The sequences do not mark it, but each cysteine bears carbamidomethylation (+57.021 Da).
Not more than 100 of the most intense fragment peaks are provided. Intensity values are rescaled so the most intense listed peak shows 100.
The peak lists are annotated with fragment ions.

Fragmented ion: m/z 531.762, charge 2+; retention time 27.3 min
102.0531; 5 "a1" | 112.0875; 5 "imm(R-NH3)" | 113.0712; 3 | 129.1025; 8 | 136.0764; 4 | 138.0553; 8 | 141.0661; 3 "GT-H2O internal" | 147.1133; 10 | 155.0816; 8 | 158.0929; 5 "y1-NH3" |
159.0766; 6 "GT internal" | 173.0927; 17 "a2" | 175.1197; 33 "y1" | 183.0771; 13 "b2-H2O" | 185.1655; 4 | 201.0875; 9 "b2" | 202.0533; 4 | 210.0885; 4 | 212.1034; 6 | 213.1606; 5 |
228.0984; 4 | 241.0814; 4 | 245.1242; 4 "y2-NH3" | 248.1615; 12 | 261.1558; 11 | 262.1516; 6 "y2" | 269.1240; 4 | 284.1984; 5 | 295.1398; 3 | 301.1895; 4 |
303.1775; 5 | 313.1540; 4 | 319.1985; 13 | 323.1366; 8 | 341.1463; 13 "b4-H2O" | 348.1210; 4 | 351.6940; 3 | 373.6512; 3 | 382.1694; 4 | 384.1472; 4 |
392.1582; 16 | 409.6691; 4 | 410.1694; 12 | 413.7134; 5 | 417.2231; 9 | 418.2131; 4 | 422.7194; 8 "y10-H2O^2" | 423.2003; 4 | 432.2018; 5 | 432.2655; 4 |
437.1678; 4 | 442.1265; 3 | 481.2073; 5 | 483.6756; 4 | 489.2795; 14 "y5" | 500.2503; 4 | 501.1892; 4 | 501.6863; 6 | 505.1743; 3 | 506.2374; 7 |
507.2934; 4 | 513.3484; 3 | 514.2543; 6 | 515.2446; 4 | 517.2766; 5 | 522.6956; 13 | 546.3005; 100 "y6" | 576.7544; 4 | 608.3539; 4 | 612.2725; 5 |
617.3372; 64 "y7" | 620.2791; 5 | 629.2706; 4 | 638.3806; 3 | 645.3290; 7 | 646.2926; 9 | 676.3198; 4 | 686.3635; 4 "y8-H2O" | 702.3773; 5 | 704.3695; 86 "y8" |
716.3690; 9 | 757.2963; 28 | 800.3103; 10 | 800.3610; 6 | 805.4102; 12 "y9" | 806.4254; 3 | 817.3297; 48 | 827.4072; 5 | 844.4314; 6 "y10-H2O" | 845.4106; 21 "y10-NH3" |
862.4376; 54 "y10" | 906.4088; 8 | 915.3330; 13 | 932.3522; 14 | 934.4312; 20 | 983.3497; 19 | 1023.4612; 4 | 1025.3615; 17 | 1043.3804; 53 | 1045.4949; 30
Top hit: EAGTSAGGGISR
Est. probability: 99%
Other contenders: none found
Modified residues: none; Share of listed intensity explained: 43%; Protein match: Dynein heavy chain coiled coil stalk domain-containing protein (g.22161, A0A1B6F861); Protein positions: 1112-1123

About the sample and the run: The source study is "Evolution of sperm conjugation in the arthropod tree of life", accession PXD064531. Recorded for this sample: organism: Cuerna striata; material: spermatostyles (pooled from several males); extract: SDS-PAGE gel slice, in-gel tryptic digest; fraction: gel slice 3. Peptides were generated by digestion with trypsin. Which instrument? Orbitrap Fusion Lumos.